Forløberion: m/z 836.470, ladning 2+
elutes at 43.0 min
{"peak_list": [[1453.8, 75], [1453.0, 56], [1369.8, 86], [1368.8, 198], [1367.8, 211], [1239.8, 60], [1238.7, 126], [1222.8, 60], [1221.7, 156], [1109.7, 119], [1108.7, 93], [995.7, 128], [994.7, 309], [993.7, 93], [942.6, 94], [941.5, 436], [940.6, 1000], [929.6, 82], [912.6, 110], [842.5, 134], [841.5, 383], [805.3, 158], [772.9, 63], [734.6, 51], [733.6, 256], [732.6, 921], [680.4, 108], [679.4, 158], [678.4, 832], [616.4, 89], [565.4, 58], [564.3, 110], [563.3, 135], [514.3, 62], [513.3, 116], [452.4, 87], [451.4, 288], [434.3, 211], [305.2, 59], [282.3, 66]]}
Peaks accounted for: y1 +K[+304.2054] = 451.4, y4 +PAL = 732.6, y6 +YV = 994.7, y7 +D = 1109.7, y8 +E = 1238.7, b1 +[+304.2054]-E = 434.3, b2 +E = 563.3, b3 +D = 678.4, b4 +Y = 841.5, b5 +V = 940.6, b7 +PA = 1108.7, b8 +L = 1221.7, y1+i = 452.4, b3+i = 679.4, y4+i = 733.6, b4+i = 842.5, b5+i = 941.5, y6+i = 995.7, b8+i = 1222.8, y8+i = 1239.8
Hits:
1. [+304.2054]-EEDYVPALK[+304.2054] - 0.99
Calculated mass: 1670.9341 Da
Backbone bonds with an ion: 7 of 8
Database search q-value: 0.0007
Precursor neutral mass: 1670.925 Da
Order not shown by the fragments: P6-A7

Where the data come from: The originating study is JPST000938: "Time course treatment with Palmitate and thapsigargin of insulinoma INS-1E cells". Source organism: Rattus rattus. Experimental condition: material: INS-1E insulinoma cells; strain: INS-1E. Protein cleavage by trypsin. How were the spectra acquired? On LTQ Orbitrap Velos, using CID. Fragment m/z values are accurate only to about 0.5.